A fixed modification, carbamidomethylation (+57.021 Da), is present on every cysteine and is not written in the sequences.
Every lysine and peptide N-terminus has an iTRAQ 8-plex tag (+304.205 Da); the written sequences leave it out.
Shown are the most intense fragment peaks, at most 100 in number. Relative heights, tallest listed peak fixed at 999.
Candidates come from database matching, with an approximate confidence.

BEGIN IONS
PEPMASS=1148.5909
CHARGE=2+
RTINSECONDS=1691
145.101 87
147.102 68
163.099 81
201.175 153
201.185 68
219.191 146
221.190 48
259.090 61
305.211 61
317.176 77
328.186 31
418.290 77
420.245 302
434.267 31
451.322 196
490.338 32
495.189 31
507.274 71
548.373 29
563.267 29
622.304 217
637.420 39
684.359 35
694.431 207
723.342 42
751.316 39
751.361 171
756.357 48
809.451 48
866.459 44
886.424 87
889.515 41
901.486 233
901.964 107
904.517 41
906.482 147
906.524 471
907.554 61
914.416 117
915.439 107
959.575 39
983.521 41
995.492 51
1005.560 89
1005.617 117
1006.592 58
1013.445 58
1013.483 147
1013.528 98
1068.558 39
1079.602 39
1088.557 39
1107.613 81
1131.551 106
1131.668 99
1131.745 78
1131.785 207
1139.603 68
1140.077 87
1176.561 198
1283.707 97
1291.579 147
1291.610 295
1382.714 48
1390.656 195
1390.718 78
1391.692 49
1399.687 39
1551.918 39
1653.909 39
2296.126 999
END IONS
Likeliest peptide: DSDEYVYDVPDGWK 99%
Elemental formula: C90[13C]14H150N22[15N]2O34
Calculated mass: 2295.1157 Da
Precursor error: +22.5 ppm
Bond coverage: 12 of 13
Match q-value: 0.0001
Neutral mass: 2295.167 Da
Residues the ladder does not order: G12-W13
Labelled peaks: [(420.245, "b1+"), (451.322, "y1+"), (507.274, "b2+"), (622.304, "b3+"), (694.431, "y3+"), (751.361, "b4+"), (809.451, "y4+"), (886.424, "y12-H2O++"), (906.524, "y5+"), (914.416, "b5+"), (1005.560, "y6+"), (1013.483, "b6+"), (1140.077, "precursor-NH3++"), (1176.561, "b7+"), (1291.579, "b8+"), (1382.714, "y9+"), (1390.656, "b9+")]

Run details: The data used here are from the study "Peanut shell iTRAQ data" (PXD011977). The material is from Arachis hypogaea. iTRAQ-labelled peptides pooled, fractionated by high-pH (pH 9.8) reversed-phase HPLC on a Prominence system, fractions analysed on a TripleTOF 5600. Sample details: run type: fraction series; material: shell; extract: high-pH reversed-phase peptide fraction; itraq channels: mixed treatment conditions. Digested with trypsin. Acquisition was done on TripleTOF 5600.